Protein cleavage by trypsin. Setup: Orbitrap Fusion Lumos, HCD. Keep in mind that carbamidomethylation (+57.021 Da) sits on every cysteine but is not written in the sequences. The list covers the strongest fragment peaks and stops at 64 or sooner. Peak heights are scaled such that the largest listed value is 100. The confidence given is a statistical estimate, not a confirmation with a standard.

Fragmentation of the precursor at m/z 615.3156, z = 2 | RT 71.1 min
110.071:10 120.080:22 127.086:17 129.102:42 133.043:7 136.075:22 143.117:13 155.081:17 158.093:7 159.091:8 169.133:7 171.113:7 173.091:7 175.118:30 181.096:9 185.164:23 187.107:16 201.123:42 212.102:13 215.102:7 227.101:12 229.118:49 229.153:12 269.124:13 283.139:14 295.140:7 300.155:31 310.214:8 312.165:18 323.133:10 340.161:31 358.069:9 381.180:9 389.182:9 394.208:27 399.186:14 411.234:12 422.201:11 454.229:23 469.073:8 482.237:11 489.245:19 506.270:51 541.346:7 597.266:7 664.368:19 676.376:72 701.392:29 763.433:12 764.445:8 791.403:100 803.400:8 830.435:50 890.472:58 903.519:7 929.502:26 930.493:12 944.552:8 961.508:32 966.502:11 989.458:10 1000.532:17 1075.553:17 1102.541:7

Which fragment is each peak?
y1+ (175.118); y4+ (506.270); y6+ (676.376); y7+ (791.403); y8+ (890.472); y9+ (961.508); y10+ (1075.553); b2+ (155.081); b3+ (269.124); b4+ (340.161); y1-NH3+ (158.093); y4-NH3+ (489.245); b4-NH3+ (323.133); b5-NH3+ (422.201); b9-H2O+ (803.400); a2+ (127.086); a4+ (312.165); AV-CO internal (143.117); AV internal (171.113); VD-CO internal (187.107); PN internal (212.102); VD internal (215.102); PNA internal (283.139); imm. F (120.080)

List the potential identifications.
1. GPNAVDGLPSFR (prob. 0.99)

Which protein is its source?
UDP-glycosyltransferase 85A2 (UGT85A2, Q9ZWJ3), residues 56 to 67 (shared; other genes: 5).

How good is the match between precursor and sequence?
Compared with the calculated m/z (615.3173), the error amounts to -2.8 ppm.

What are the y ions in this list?
y1, y4, y6, y7, y8, y9 and y10.